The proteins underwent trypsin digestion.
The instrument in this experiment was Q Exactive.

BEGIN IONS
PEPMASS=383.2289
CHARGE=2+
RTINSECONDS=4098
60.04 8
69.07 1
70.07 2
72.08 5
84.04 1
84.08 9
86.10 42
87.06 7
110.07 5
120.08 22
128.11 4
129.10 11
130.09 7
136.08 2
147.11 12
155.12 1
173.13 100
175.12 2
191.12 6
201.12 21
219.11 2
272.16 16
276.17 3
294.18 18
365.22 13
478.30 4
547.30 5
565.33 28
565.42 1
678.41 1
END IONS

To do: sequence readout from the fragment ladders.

In neutral form, the 2+ precursor at m/z 383.2289 has a mass of 764.443 Da.

Here is the y series, read from the C-terminus and starting from water plus a proton (19.018):
y1 147.11: +128.09 = K
y2 294.18: +147.07 = F
y3 365.22: +71.04 = A
y4 478.30: +113.08 = L/I
y5 565.33: +87.03 = S
y6 678.41: +113.08 = L/I
How far from the last y ion to MH+? 87.04 = S

matched_peptide = SLSLAFK; calculated_mass = 764.443 Da. Telling L from I takes more than these masses.

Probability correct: 99%
Annotation:
60.04	a1
84.08	K-NH3 immonium
86.10	L/I immonium
120.08	F immonium
129.10	y1-H2O
130.09	y1-NH3
147.11	y1
173.13	a2
191.12	int. AF-CO
201.12	b2
219.11	int. AF
272.16	int. SLA
276.17	y2-H2O
294.18	y2
365.22	y3
478.30	y4
565.33	y5
678.41	y6